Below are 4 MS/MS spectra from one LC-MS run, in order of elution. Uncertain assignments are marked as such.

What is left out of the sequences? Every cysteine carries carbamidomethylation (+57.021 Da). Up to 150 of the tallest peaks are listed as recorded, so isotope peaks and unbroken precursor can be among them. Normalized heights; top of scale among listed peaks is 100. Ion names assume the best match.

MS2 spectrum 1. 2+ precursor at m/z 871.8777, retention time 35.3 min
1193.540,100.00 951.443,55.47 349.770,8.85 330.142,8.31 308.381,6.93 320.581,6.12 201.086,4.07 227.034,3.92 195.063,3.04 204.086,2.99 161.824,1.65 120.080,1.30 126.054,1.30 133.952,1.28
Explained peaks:
951.443: y9+
1193.540: y12+
201.086: b2+
330.142: b3-H2O+
120.080: F immonium
Peptide call: EAFMAGGQNANFAGSDR
Confidence: tentative
Also possible: none

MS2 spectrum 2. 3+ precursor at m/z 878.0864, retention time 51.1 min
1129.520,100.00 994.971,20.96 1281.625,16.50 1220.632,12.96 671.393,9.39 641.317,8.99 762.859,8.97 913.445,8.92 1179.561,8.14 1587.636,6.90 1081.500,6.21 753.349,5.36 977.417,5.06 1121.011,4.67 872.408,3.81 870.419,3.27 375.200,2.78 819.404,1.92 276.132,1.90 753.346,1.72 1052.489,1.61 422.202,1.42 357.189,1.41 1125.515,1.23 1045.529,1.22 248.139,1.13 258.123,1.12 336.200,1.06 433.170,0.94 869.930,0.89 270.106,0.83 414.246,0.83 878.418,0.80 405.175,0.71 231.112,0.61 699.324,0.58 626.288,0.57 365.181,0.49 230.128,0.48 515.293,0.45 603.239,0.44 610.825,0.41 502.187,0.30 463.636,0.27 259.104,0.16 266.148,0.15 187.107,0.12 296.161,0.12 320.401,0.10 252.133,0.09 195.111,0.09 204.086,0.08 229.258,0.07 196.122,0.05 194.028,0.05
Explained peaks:
414.246: y4+
671.393: y6+
336.200: y6++
1281.625: y12+
641.317: y12++
762.859: y15++
819.404: y16++
869.930: y17++
913.445: y18++
994.971: y19++
1052.489: y20++
1129.520: y22++
753.349: y22+++
276.132: b2+
375.200: b3+
1121.011: y22-NH3++
258.123: b2-H2O+
259.104: b2-NH3+
357.189: b3-H2O+
626.288: b6-H2O+
248.139: a2+
872.408: parent-NH3+++
270.106: int PGD
433.170: int PGDY
Peptide call: QFVPGDYSTLGADGFGFSDTRPAAR
Confidence: fairly confident
Also possible: none
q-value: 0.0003; Source protein: Pyruvate dehydrogenase E1 component (aceE, A0AAI9EKC6); Organism: Clavibacter nebraskensis

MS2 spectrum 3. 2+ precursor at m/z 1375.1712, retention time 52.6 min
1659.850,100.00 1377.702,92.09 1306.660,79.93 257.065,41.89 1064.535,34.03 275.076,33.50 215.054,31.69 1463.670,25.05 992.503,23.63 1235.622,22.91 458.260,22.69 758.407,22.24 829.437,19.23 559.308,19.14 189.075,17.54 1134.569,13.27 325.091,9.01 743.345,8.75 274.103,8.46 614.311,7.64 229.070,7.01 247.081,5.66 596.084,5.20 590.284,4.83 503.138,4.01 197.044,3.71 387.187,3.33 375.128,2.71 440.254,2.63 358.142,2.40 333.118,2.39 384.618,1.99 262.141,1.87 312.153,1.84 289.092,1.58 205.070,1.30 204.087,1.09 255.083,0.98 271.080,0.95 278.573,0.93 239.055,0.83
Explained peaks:
262.141: y2+
458.260: y4+
559.308: y5+
758.407: y7+
829.437: y8+
992.503: y9+
1134.569: y11+
1235.622: y12+
1306.660: y13+
1377.702: y14+
274.103: b3+
387.187: b4+
614.311: b6+
440.254: y4-H2O+
743.345: b7-H2O+
312.153: int PVD
Peptide call: SADIQVM[+15.9949]AGDSPLAAATAAYAAQTPVDK
Confidence: fairly confident
Also possible: none
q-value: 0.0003; Source protein: Conserved secreted protein (CMN_00466, A0AAI8ZGD3); Organism: Clavibacter nebraskensis

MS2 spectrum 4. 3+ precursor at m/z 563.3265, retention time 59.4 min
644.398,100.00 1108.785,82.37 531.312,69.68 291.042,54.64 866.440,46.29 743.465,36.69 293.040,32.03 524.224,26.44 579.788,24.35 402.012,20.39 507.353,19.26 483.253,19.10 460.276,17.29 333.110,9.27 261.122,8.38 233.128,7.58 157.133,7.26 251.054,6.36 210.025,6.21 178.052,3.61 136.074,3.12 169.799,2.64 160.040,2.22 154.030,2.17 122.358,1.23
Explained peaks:
460.276: y4+
531.312: y5+
644.398: y6+
743.465: y7+
157.133: a2+
136.074: Y immonium
Peptide call: ALTNATLPYVIALAEK
Confidence: fairly confident
Also possible: none
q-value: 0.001; Source protein: Alanine dehydrogenase (aldA, A0AAI8ZKS0); Organism: Clavibacter nebraskensis

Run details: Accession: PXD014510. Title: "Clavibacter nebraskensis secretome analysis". The origin of the sample is Clavibacter nebraskensis NCPPB 2581. The sample: material: bacterial secretome; strain: DOAB232 (weakly aggressive); medium: tomato xylem sap (non-host). The protease here was trypsin. The instrument used was Q Exactive.